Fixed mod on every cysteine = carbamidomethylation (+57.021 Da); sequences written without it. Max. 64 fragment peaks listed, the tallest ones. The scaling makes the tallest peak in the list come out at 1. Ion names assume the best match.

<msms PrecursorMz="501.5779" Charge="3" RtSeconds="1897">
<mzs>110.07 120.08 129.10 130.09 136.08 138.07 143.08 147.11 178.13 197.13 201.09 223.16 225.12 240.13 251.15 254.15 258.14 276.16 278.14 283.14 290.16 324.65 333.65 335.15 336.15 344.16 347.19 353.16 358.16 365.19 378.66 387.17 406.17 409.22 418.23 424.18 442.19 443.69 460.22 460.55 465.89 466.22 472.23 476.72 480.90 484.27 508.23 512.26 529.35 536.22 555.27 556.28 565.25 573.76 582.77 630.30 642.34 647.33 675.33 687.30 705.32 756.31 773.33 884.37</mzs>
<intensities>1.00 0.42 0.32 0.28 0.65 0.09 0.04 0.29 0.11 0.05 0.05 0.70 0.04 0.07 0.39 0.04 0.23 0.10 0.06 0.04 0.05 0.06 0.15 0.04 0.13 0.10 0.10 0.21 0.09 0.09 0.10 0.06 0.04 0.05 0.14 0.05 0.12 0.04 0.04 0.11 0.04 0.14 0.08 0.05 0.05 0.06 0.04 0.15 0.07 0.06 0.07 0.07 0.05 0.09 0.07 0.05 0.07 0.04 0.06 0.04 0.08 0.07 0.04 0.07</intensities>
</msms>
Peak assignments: none
Proposed sequence: not identified
Neutral mass: 1501.712 Da

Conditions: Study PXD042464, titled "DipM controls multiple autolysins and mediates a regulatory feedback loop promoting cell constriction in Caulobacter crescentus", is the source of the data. Origin (species): Caulobacter vibrioides. Sample details: strain: NA1000 derivative; material: cells; extract: anti-FLAG co-immunoprecipitation after formaldehyde crosslinking. Proteolysis: trypsin. Fragmentation by HCD; spectra measured on Q Exactive Plus.